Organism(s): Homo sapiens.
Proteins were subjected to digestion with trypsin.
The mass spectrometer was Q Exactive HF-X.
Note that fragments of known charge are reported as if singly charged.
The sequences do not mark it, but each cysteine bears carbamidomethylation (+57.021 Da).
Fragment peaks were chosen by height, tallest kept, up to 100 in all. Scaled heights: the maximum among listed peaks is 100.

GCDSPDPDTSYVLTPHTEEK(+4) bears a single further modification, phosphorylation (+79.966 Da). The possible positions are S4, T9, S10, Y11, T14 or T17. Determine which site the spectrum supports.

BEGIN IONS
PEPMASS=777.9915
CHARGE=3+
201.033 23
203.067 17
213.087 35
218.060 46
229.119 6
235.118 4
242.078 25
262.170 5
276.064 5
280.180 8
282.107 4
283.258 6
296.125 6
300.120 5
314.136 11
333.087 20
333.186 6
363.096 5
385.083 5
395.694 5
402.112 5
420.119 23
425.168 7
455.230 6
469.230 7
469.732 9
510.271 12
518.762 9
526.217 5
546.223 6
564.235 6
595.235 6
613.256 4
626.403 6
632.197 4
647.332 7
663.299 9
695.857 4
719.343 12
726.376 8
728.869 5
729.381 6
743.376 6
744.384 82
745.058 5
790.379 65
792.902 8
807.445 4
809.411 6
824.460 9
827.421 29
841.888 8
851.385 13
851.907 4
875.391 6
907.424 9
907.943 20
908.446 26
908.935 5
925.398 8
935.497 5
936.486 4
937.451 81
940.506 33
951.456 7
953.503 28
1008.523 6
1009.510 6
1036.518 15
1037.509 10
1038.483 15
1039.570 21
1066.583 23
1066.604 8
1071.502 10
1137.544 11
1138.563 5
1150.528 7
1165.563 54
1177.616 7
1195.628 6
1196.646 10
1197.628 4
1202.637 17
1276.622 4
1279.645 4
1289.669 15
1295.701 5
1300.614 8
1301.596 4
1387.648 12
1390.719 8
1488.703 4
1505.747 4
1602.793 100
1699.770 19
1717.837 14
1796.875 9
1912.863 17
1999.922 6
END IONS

The residue carrying it is T14: GCDSPDPDTSYVLT(ph)PHTEEK(+4). T14, not Y11, is consistent with y7 at 925.398, y8 at 1038.483 and y9 at 1137.544. There is a fit between y4 at 510.271, y5 at 647.332 and y6 at 744.384 and T14, and none between y4 at 510.271, y5 at 647.332 and y6 at 744.384 and T17. y7 at 925.398, y8 at 1038.483 and y9 at 1137.544 can be matched with the modification on T14, but not with it on S10.

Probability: 0.99
Explained peaks: 203.07 int(DS), 213.09 int(PD), 218.06 b2, 235.12 int(PH), 262.17 y2-H2O, 276.06 int(CD), 280.18 y2, 282.11 int(DSP-H2O), 296.13 int(PDT-H2O), 300.12 int(DSP), 314.14 int(PDT), 333.09 b3, 363.10 int(CDS), 402.11 b4-H2O, 420.12 b4, 425.17 int(PDPD), 510.27 y4, 526.22 int(PDPDT), 632.20 b6, 647.33 y5, 663.30 int(PDTSYV), 695.86 y12-H3PO4++, 726.38 y6-H2O, 744.38 y6, 827.42 y7-H3PO4, 841.89 y14-H2O++, 907.94 y16-H3PO4++, 908.45 y16-H3PO4++ M+1, 925.40 y7, 940.51 y8-H3PO4, 951.46 y17-H3PO4++, 1038.48 y8, 1039.57 y9-H3PO4, 1137.54 y9, 1202.64 y10-H3PO4, 1289.67 y11-H3PO4, 1300.61 y10, 1387.65 y11, 1390.72 y12-H3PO4, 1488.70 y12, 1505.75 y13-H3PO4, 1602.79 y14-H3PO4, 1717.84 y15-H3PO4, 1912.86 y16